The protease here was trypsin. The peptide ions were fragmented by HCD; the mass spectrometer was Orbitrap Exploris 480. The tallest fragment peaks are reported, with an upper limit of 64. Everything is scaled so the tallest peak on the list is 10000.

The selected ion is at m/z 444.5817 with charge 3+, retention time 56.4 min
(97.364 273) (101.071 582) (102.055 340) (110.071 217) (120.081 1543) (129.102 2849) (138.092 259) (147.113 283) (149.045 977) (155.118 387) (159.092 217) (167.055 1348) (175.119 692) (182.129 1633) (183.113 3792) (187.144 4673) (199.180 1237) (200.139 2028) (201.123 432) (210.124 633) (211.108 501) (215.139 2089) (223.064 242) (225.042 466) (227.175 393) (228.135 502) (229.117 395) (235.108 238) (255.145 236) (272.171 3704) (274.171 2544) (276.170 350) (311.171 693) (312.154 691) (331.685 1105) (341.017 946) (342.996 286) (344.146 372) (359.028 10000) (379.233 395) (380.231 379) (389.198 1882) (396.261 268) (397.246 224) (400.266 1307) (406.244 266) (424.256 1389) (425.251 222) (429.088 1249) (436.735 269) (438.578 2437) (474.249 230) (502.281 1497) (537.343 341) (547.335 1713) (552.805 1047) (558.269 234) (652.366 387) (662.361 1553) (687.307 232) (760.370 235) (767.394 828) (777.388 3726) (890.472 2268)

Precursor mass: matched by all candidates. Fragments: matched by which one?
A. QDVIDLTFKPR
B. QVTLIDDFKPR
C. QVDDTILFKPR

B fits best.

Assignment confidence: 99%
Ions assigned: 101.071 [a1], 120.081 [imm. F], 175.119 [y1], 183.113 [VT-H2O internal], 187.144 [TL-CO internal], 199.180 [LI-CO internal], 200.139 [a2], 201.123 [VT internal], 210.124 [b2-H2O], 211.108 [b2-NH3], 215.139 [TL internal], 227.175 [LI internal], 228.135 [b2], 229.117 [ID internal], 255.145 [y2-NH3], 272.171 [y2], 274.171 [y4 2+], 276.170 [FK internal], 311.171 [b3-H2O], 312.154 [b3-NH3], 331.685 [y5 2+], 344.146 [IDD internal], 389.198 [y6 2+], 400.266 [y3], 424.256 [b4-H2O], 436.735 [y7-H2O 2+], 438.578 [precursor-H2O 3+], 502.281 [y8 2+], 537.343 [b5-H2O], 547.335 [y4], 552.805 [y9 2+], 652.366 [b6-H2O], 662.361 [y5], 767.394 [b7-H2O], 777.388 [y6], 890.472 [y7]